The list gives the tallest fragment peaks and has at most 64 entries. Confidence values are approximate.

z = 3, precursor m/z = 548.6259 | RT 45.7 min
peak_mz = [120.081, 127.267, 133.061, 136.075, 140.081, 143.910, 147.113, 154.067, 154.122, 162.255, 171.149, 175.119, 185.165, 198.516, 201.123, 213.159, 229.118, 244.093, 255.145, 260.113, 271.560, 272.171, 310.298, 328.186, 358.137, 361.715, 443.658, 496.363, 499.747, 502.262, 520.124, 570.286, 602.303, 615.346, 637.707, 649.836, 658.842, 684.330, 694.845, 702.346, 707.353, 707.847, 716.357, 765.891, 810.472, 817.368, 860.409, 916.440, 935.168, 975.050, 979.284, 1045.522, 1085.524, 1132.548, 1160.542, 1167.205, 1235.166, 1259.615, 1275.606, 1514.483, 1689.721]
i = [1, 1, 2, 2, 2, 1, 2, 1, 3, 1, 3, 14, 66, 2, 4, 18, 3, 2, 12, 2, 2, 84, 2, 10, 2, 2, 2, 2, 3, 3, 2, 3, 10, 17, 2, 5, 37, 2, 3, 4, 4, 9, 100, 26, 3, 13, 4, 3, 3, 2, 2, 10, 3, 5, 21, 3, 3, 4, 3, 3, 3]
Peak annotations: y(1) (175.12); a(2) (185.17); int. DL-CO (201.12); b(2) (213.16); int. DL (229.12); y(2)-NH3 (255.15); y(2) (272.17); b(3) (328.19); y(8)-NH3^2 (499.75); y(4) (502.26); y(10)^2 (602.30); y(5) (615.35); y(11)-H2O^2 (649.84); y(11)^2 (658.84); y(12)-H2O^2 (707.35); y(12)-NH3^2 (707.85); y(12)^2 (716.36); y(13)^2 (765.89); y(9)-NH3 (1085.52)
Suggested sequence: IVDLTSREDLTEPR (99%)
Molecular formula: C69H118N20O26
Monoisotopic mass: 1642.8526 Da
Error: +2.0 ppm
Intensity explained: 75%
Bonds covered: 8 of 13
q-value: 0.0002
Taxon: Candidatus Thiodictyon

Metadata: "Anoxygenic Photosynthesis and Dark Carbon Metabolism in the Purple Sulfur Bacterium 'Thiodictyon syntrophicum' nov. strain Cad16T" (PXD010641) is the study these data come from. Organism of origin: Candidatus Thiodictyon syntrophicum str. Cad16. Experimental condition: strain: Cad16T; genome: GCA_002813775.1; material: cells from in situ dialysis bag culture; medium: autotrophic Pfennig's medium II; setting: Lake Cadagno chemocline, in situ. Digestion: trypsin. Instrument: Q Exactive, HCD.